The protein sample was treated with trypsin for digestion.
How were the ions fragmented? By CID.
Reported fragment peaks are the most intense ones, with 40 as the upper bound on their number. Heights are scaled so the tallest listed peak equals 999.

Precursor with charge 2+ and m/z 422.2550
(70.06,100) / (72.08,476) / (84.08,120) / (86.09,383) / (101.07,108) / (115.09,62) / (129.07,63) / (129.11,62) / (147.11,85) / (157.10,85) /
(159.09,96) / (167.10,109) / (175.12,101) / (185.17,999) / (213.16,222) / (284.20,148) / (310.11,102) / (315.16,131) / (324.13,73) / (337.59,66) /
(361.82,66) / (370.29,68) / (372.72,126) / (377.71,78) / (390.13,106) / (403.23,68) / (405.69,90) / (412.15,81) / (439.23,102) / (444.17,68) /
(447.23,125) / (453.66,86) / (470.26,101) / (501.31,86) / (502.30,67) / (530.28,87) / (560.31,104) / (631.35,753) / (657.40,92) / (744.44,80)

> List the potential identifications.
VIAINTGR
Assignment confidence: 99%

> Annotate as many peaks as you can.
a2+	185.17
y6+	631.35
V immonium	72.08
L/I immonium	86.09
b2+	213.16
b3+	284.20
y7++	372.72
y4+	447.23
y5+	560.31
y1+	175.12
y7+	744.44

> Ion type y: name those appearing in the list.
y1, y4, y5, y6 and y7.

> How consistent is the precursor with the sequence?
-2.3 ppm, based on a calculated m/z of 422.2560.

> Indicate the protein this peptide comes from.
Hydroxyacylglutathione hydrolase (gloB, I3R898), residues 358 to 365.

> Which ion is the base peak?
The annotation at m/z 185.17 is a2+, which stands for the first 2 residues (VI), charge 1+, minus CO.